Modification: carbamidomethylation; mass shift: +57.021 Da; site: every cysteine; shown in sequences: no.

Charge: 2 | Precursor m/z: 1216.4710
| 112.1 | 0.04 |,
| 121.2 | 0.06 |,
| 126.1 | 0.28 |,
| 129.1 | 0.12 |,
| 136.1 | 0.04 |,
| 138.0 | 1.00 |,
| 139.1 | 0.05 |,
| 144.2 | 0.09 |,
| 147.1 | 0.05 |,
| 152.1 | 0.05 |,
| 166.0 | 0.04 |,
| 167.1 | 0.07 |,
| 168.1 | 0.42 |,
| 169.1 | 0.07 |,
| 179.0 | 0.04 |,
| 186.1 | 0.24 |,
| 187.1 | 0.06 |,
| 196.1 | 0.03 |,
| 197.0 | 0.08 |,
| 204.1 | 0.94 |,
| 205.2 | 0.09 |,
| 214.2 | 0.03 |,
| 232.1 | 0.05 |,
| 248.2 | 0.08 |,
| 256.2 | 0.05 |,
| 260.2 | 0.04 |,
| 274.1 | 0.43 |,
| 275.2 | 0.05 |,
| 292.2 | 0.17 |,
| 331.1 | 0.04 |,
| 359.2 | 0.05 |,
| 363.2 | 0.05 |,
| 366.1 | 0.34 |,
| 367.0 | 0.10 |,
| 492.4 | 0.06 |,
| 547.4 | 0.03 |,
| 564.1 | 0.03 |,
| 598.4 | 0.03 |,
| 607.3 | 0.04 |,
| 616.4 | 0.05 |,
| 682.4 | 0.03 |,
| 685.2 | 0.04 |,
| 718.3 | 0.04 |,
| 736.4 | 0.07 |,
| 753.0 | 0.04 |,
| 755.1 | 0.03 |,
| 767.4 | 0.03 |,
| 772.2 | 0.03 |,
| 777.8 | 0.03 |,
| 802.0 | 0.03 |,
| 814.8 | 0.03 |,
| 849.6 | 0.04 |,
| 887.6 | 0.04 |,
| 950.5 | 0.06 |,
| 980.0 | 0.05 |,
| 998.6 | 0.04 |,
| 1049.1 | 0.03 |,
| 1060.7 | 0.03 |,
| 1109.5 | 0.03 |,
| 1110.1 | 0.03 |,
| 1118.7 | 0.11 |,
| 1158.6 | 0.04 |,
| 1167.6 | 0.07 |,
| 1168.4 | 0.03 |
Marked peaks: no ion series assigned
Sequence: unassigned
Observed mass: 2430.927 Da

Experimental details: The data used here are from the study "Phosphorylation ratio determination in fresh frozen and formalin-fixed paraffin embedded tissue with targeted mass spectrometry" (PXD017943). This sample is of Homo sapiens origin. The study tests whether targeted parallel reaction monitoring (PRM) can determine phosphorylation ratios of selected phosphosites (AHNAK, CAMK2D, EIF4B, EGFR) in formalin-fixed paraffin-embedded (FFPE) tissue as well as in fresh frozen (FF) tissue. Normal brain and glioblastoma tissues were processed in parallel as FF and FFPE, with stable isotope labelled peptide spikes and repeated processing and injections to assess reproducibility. Recorded for this sample: material: fresh frozen brain tissue; clinical group: normal brain. Instrument used: Orbitrap Fusion Lumos. The fragment scans are low resolution (about ±0.5 m/z).